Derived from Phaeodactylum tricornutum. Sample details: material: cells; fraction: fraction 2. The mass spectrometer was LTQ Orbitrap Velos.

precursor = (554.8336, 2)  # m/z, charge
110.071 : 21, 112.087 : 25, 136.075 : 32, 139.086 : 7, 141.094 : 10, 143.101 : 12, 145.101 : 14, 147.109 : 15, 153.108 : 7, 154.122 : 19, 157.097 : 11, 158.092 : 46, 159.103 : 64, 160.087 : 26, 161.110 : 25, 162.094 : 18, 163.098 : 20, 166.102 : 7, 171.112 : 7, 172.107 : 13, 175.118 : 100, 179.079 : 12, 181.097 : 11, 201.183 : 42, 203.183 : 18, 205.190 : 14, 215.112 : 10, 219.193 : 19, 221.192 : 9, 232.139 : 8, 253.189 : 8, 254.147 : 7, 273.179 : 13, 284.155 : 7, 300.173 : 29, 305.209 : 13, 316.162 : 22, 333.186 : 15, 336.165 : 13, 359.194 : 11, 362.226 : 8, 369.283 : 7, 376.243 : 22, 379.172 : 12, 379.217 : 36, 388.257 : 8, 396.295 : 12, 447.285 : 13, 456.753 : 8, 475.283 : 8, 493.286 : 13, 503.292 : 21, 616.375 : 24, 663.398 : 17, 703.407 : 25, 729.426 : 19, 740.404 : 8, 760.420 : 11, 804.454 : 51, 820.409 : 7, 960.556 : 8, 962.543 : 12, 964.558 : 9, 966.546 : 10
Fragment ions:
112.087  immonium R-NH3
158.092  y1-NH3+
175.118  y1+
215.112  y2-NH3+
232.139  y2+
305.209  whole tag
316.162  y3-NH3+
333.186  y3+
475.283  b2-H2O+
493.286  b2+
503.292  y5+
616.375  y6+
663.398  b4+
703.407  y7+
Proposed peptide: [iTRAQ8plex]-TSIGITGR - near certain
Modified residues: an iTRAQ 8-plex tag on the N-terminus
Mass error: -2.5 ppm
Intensity explained: 30%
Bond coverage: 7 of 7